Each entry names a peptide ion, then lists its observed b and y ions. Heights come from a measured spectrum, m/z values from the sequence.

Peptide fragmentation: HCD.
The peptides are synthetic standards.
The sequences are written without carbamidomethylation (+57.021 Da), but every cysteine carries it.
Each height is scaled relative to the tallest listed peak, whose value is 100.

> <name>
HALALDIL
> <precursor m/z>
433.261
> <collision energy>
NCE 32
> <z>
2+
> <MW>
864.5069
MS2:
132.102, 61% "y1"; 209.103, 49% "b2"; 245.186, 9% "y2"; 322.187, 26% "b3"
393.224, 39% "b4"; 506.309, 25% "b5"; 621.336, 100% "b6"; 734.420, 16% "b7"

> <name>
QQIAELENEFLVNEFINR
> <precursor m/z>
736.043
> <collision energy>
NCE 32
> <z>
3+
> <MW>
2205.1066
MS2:
175.119, 19% "y1"; 257.124, 8% "b2"; 289.162, 15% "y2"; 370.208, 4% "b3"
402.246, 15% "y3"; 441.246, 4% "b4"; 549.314, 35% "y4"; 570.288, 19% "b5"
678.357, 26% "y5"; 683.372, 18% "b6"; 792.400, 100% "y6"; 812.415, 17% "b7"
891.468, 85% "y7"; 926.458, 10% "b8"; 1004.552, 46% "y8"; 1055.500, 26% "b9"
1151.621, 17% "y9"; 1202.569, 10% "b10"

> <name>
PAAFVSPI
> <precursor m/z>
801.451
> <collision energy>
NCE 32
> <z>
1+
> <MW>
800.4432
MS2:
169.097, 23% "b2"; 229.155, 30% "y2"; 240.134, 82% "b3"; 316.187, 15% "y3"
387.203, 100% "b4"; 486.271, 34% "b5"; 573.303, 31% "b6"; 670.356, 3% "b7"

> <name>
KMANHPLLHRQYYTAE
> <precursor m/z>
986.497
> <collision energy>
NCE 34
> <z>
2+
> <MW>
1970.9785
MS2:
148.060, 8% "y1"; 219.098, 10% "y2"; 260.143, 4% "b2"; 320.145, 3% "y3"
331.180, 12% "b3"; 445.223, 15% "b4"; 483.209, 4% "y4"; 582.282, 100% "b5"
599.835, 10% "b10++"; 663.864, 8% "b11++"; 679.334, 7% "b6"; 695.859, 11% "y11++"
745.396, 16% "b12++"; 764.389, 13% "y12++"; 792.419, 11% "b7"; 821.410, 6% "y13++"
826.928, 21% "b13++"; 856.929, 10% "y14++"; 905.503, 12% "b8"; 912.970, 8% "b15++"
922.449, 16% "y15++"; 930.432, 29% "y7"; 1042.562, 8% "b9"; 1067.490, 43% "y8"
1180.575, 19% "y9"; 1293.659, 12% "y10"; 1390.711, 100% "y11"; 1527.770, 5% "y12"

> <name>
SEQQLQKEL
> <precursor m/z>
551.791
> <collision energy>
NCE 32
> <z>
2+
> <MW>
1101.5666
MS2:
132.102, 42% "y1"; 217.082, 100% "b2"; 345.140, 40% "b3"; 389.239, 92% "y3"
473.199, 44% "b4"; 517.298, 13% "y4"; 586.283, 33% "b5"; 630.382, 31% "y5"
758.441, 18% "y6"; 886.499, 18% "y7"; 971.479, 17% "b8"